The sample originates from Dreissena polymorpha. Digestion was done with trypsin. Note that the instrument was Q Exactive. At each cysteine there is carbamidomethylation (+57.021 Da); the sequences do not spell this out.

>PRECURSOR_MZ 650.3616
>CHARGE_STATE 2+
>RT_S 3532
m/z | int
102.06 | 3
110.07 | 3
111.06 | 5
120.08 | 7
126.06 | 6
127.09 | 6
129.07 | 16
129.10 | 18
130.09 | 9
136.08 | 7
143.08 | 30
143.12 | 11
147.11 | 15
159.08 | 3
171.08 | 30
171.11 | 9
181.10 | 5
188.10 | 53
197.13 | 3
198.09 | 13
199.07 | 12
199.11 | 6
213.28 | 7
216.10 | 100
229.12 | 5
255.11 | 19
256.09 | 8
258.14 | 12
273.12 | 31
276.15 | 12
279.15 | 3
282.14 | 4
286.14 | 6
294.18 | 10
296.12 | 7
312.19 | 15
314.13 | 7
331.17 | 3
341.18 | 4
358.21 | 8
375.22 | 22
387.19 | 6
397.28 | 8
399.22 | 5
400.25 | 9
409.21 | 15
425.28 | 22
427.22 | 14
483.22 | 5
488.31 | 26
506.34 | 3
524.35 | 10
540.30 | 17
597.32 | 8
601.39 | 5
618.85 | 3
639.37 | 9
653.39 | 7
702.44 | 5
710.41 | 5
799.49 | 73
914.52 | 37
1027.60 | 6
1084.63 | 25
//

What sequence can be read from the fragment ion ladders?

The precursor at m/z 650.3616, charge 2+, has a neutral mass of 1298.709 Da.

y ions read from the C-terminal end; the starting point is water plus a proton (19.018):
y1 147.11: +128.09 = K
y2 276.15: +129.04 = E
y3 375.22: +99.07 = V
y4 488.31: +113.09 = L/I
y5 601.39: +113.08 = L/I
y6 702.44: +101.05 = T
y7 799.49: +97.05 = P
y8 914.52: +115.03 = D
y9 1027.60: +113.08 = L/I
y10 1084.63: +57.03 = G
Delta mass, final y ion to intact peptide (MH+): 215.09 = a gap (could be N + T, or Q + S, in either order)

In the b series, reading runs from the N-terminus and begins at a proton (1.007):
b2 216.10: +215.09 = a gap (could be N + T, or Q + S, in either order)
b3 273.12: +57.02 = G

What the steps support is {215.09}GLDPTLLVEK; they leave the rest open. Read L as L or I.

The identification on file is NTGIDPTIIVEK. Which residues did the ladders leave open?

Gap 215.09 -> NT (215.091)
Peptide mass: 1298.708 Da (calculated).

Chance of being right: 0.99
Peaks accounted for: y1 (147.11), y2 (276.15), y3 (375.22), y4 (488.31), y5 (601.39), y6 (702.44), y7 (799.49), y7++ (400.25), y8 (914.52), y9 (1027.60), y10 (1084.63), b2 (216.10), b3 (273.12), y1-H2O (129.10), y1-NH3 (130.09), y2-H2O (258.14), b2-H2O (198.09), b2-NH3 (199.07), b3-H2O (255.11), b3-NH3 (256.09), b5-H2O (483.22), a2 (188.10), int GI-CO (143.12), int TG (159.08), int GI (171.11), int PT-H2O (181.10), int PT (199.11), int ID (229.12), int GID (286.14), int PTI-H2O (294.18), int DPT-H2O (296.12), int PTI (312.19), int DPT (314.13), int TGID (387.19), int PTII (425.28), int IDPT (427.22), int PTIIV (524.35), int PTIIVE (653.39), immonium E (102.06)